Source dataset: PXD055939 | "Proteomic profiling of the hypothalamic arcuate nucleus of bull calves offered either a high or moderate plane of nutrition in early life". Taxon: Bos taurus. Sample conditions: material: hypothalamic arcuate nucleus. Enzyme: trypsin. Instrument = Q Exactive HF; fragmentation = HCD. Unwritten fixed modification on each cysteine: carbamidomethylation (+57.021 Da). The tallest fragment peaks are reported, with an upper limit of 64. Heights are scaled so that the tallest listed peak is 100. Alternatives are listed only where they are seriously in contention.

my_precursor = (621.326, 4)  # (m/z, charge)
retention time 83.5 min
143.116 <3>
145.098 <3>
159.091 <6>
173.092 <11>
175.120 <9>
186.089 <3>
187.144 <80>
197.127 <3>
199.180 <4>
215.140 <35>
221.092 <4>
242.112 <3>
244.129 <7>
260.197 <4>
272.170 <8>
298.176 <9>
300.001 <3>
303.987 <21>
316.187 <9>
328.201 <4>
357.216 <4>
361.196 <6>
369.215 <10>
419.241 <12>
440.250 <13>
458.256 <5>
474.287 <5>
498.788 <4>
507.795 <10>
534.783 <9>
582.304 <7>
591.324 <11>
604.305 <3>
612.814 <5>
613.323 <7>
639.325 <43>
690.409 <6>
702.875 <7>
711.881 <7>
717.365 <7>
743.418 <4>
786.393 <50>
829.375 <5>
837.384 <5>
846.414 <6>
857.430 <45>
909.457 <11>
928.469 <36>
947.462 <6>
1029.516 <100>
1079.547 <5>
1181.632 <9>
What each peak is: 175.120 -> y1 +R, 361.196 -> y2 +W, 474.287 -> y3 +L, 717.365 -> y5 +NE, 846.414 -> y6 +E, 947.462 -> y7 +T, 534.783 -> b9^2, 1181.632 -> b10 +I, 591.324 -> b10^2, 711.881 -> b13^2 +PSG, 829.375 -> y6-NH3, 702.875 -> b13-H2O^2, 159.091 -> imm W
Rank 1: VVHDYRQGIIPSGLTENELWR (0.90)
PTMs: none
Chemical formula: C111H172N32O33
Matched intensity: 14%
Bonds covered: 9 of 20
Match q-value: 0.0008
Protein: Sideroflexin-1 (SFXN1, Q5E9M8)
Measured neutral mass: 2481.275 Da
Stretches of unproven order: V1-I9, P11-G13, N17-E18